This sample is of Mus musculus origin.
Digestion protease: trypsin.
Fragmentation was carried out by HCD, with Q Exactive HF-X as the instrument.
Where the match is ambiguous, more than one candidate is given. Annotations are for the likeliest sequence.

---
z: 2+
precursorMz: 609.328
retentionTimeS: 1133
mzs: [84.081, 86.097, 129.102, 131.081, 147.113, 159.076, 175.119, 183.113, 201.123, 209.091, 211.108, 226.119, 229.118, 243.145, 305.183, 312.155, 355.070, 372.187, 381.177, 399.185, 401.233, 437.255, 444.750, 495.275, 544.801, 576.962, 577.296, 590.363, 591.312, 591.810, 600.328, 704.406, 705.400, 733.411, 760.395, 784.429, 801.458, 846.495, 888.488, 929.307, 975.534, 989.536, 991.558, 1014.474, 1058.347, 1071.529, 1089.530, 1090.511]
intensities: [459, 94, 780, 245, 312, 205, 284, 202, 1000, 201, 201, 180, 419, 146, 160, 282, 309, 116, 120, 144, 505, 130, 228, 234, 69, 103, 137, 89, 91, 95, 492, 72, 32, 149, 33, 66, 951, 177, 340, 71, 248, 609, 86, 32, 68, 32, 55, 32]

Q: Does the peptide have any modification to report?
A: No, nothing to report.

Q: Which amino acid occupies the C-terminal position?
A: K (lysine).

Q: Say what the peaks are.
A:
147.113	y1 +K
590.363	y5
704.406	y6 +N
801.458	y7 +P
401.233	y7(2+)
888.488	y8 +S
444.750	y8(2+)
989.536	y9 +T
495.275	y9(2+)
544.801	y10(2+) +V
229.118	b2 +EV
129.102	y1-H2O
784.429	y7-NH3
211.108	b2-H2O
312.155	b3-H2O
399.185	b4-H2O
201.123	a2
600.328	precursor-H2O(2+)
84.081	immonium K-NH3

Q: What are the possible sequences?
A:
  EVTSPNSTVRK: 99%